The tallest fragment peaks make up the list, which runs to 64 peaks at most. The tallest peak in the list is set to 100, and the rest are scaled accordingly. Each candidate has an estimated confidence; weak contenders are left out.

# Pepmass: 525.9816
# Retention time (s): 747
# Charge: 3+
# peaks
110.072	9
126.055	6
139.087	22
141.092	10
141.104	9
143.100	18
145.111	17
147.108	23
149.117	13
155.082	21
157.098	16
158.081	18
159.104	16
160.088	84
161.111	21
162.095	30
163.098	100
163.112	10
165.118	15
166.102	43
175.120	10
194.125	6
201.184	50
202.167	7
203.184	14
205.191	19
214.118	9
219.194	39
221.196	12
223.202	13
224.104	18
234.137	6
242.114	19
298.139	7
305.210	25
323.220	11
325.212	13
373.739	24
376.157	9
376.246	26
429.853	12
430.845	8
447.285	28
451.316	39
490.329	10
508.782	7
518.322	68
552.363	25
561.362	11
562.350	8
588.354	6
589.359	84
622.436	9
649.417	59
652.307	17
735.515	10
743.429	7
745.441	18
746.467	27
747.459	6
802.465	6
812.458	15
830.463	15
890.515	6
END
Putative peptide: [+304.2054]-AAAAPGSPPTK[+304.2054], high, 99%
Molecular formula: C56[13C]14H118N18[15N]2O20 | Calculated monoisotopic mass: 1574.9242 Da | Intensity explained: 40% | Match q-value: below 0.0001 | Protein match: Synapsin-1 (A0A3Q1EXW1) | Protein's organism: Acanthochromis polyacanthus | Observed mass: 1574.923 Da | Order not fixed by the main ion series: none
Peak identities: [(214.118, "int AAA"), (224.104, "int PGS-H2O"), (242.114, "int PGS"), (305.210, "intact tag"), (325.212, "y3^2+"), (373.739, "y4^2+"), (376.246, "b1"), (447.285, "b2"), (451.316, "y1"), (490.329, "a3"), (518.322, "b3"), (552.363, "y2"), (561.362, "a4"), (589.359, "b4"), (649.417, "y3"), (743.429, "b6"), (746.467, "y4"), (802.465, "a7"), (812.458, "b7-H2O"), (830.463, "b7"), (890.515, "y6")]

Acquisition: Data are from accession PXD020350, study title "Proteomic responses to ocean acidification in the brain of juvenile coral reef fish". Derived from Acanthochromis polyacanthus. The proteins were cleaved with trypsin. What were the spectra measured on? Q Exactive HF.